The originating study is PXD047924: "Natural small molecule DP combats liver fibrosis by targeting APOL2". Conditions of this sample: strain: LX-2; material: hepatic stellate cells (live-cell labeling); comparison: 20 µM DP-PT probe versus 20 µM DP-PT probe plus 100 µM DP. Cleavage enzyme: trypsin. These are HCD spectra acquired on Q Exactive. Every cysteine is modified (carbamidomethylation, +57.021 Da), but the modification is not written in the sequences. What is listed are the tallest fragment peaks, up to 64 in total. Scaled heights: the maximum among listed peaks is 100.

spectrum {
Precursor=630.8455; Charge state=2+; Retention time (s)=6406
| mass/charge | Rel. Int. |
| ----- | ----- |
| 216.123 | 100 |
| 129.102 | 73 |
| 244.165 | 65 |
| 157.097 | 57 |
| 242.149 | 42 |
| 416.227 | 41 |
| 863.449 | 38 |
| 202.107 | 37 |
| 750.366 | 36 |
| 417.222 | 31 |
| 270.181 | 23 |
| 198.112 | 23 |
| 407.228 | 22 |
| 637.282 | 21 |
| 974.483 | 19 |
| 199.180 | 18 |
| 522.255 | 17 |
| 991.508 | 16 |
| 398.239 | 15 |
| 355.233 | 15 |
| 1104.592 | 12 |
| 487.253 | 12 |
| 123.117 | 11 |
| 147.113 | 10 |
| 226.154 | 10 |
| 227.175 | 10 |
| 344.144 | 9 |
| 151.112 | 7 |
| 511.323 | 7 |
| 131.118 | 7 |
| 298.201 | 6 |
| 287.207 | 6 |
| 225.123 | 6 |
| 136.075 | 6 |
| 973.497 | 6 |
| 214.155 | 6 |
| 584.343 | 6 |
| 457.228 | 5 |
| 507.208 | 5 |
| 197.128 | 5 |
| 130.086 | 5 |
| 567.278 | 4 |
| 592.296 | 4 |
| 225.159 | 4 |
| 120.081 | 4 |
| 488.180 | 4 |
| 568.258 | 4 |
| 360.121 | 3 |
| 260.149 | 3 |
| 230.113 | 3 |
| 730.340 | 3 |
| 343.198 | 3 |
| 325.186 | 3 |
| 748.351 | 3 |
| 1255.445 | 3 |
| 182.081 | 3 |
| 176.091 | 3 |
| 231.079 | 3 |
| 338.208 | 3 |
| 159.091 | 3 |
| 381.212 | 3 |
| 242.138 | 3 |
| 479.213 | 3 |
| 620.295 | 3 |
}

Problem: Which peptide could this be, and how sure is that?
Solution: [Carbamyl]-IIQLLDDYPK, 85%

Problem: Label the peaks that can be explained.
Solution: {"y1": 147.11, "y2": 244.17, "y3": 407.23, "y4": 522.26, "y5": 637.28, "y6": 750.37, "y7": 863.45, "y8": 991.51, "y9": 1104.59, "b1": 157.10, "b2": 270.18, "b3": 398.24, "b4": 511.32, "y1-NH3": 130.09, "y2-H2O": 226.15, "y8-H2O": 973.50, "y8-NH3": 974.48, "y8-H2O(2+)": 487.25, "b3-NH3": 381.21, "a1": 129.10, "int LL-CO": 199.18, "int IQ-CO": 214.16, "int LL": 227.18, "int IQ": 242.15, "int LDD": 344.14, "int IQL": 355.23, "int LLDD": 457.23, "int LDDY": 507.21, "Imm-Y": 136.08}

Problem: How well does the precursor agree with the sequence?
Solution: Calc. m/z 630.8454, error +0.2 ppm.